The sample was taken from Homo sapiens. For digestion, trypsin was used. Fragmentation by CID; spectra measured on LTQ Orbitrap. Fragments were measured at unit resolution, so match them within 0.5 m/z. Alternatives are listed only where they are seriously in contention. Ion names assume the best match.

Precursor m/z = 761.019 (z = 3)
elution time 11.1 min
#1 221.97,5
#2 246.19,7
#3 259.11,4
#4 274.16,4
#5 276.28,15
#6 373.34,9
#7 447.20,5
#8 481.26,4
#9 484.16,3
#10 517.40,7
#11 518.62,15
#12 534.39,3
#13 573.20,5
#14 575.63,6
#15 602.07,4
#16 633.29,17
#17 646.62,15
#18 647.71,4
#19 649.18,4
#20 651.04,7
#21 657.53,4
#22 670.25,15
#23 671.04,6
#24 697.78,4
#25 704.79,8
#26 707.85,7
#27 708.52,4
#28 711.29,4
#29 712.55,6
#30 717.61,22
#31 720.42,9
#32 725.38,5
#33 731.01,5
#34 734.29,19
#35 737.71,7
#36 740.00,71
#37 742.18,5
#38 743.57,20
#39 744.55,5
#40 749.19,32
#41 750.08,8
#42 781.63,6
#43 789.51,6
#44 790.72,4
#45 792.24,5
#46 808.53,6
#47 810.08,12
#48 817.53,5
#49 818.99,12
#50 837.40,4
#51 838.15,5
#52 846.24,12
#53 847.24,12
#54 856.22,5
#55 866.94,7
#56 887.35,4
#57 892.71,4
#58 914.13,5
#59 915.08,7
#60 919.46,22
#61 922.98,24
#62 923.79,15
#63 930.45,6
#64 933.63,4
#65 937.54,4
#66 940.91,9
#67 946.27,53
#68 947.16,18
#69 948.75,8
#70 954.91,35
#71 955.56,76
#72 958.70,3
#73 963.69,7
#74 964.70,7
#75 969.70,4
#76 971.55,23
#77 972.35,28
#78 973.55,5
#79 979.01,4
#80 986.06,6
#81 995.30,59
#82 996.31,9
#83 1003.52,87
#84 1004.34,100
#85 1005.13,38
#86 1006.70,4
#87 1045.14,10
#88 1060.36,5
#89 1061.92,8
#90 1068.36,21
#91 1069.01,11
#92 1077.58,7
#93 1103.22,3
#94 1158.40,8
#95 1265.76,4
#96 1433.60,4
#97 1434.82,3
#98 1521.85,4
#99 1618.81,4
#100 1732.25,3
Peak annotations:
276.28  y2
646.62  y5
1077.58  y9
633.29  y11 2+
1433.60  y13
717.61  y13 2+
781.63  y14 2+
846.24  y15 2+
919.46  y16 2+
954.91  y17 2+
1004.34  y18 2+
670.25  y18 3+
274.16  b2
373.34  b3
720.42  b6
946.27  b17 2+
1003.52  b18 2+
1068.36  b19 2+
259.11  y2-NH3
573.20  b5-H2O
246.19  a2
647.71  y5 M+1
Best candidate: C[Carbamidomethyl]LVAM[Oxidation]EKPASTNSDDVRDEK (99%)
Mods: carbamidomethylation on C1 and oxidation on M5 | Monoisotopic mass: 2280.0362 Da | Intensity explained: 37% | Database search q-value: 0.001 | Peptide ends: one end was not made by the enzyme | Stretches of unproven order: C1-L2, P8-A9, S10-T11, N12-D15, V16-R17